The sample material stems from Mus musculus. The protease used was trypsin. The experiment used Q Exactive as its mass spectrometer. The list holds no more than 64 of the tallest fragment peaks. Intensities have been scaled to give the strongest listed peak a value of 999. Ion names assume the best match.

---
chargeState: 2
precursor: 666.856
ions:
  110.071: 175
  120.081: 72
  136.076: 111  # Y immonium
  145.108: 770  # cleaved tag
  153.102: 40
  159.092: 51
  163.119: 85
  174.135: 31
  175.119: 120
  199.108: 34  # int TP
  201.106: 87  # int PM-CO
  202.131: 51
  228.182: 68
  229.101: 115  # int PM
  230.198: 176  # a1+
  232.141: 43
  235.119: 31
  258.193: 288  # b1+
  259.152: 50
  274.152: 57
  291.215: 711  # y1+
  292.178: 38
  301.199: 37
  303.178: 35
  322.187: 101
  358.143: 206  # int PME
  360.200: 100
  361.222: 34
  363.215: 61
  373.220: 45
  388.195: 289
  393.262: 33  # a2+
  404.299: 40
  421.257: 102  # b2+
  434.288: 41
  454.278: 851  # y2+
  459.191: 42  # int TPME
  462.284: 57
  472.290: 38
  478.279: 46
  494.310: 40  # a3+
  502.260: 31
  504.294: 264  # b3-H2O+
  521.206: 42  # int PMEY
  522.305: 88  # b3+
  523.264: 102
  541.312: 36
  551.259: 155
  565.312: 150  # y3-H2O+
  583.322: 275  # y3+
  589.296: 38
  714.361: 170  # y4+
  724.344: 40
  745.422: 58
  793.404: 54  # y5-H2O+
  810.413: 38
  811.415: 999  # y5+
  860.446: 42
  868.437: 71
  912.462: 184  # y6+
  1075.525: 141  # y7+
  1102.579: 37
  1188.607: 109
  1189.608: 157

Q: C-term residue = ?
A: K = lysine.

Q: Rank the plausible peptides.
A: [+144.1021]-IYTPMEYK[+144.1021]
Estimated probability: 0.99
Could also be: nothing close

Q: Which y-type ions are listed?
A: y1, y2, y3, y4, y5, y6 and y7.

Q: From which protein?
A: Isocitrate dehydrogenase [NAD] subunit, mitochondrial (Idh3b, Q91VA7), residues 114 to 121.

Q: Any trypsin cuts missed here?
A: Missed sites: 0.